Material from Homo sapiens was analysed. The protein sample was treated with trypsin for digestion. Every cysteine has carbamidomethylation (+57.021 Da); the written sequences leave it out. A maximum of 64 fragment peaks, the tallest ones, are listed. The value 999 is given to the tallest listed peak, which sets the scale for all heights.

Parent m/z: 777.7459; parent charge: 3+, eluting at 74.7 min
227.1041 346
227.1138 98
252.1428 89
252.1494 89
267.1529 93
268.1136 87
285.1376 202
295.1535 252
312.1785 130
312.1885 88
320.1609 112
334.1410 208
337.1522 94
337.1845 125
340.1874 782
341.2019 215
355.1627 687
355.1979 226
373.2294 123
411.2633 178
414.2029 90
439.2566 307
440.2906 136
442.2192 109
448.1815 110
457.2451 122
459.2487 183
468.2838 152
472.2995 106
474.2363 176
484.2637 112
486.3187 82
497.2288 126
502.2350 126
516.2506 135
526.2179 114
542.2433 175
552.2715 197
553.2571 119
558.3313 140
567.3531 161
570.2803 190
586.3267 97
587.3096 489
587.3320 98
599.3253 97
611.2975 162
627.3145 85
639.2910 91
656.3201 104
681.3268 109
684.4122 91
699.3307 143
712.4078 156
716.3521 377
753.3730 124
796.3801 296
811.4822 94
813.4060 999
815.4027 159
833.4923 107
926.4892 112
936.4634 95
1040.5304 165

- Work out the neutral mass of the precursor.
  Computed: 2330.216 Da. Method: (m/z − 1.00728) × 3.

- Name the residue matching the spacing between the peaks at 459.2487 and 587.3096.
  A residue mass of 128.0586, that of glutamine (Q), matches the observed gap of 128.0609.

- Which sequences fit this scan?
  IMKPEIVFFGENLPEQFHR
Estimated probability: 90%

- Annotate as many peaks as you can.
  y2-17 (295.1535); y2 (312.1785); internal FGE (334.1410); internal PEQ-18 (337.1522); internal PEI (340.1874); internal PEQ (355.1627); internal KPE (355.1979); b3 (373.2294); internal GENL (414.2029); internal PEIV (439.2566); y3-17 (442.2192); internal FGEN (448.1815); y3 (459.2487); internal KPEI (468.2838); internal PEQF (502.2350); y4-17 (570.2803); internal PEIVF (586.3267); y4 (587.3096); b5 (599.3253); internal PEQFH (639.2910); a6 (684.4122); y5-17 (699.3307); b6 (712.4078); y5 (716.3521); y6-17 (796.3801); b7 (811.4822); y6 (813.4060); y7 (926.4892); y8 (1040.5304)

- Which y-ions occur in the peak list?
  y2, y3, y4, y5, y6, y7 and y8.

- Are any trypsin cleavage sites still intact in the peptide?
  No site was missed.

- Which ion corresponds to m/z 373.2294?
  That's b3 at m/z 373.2294, in other words the first 3 residues (IMK), charge 1+.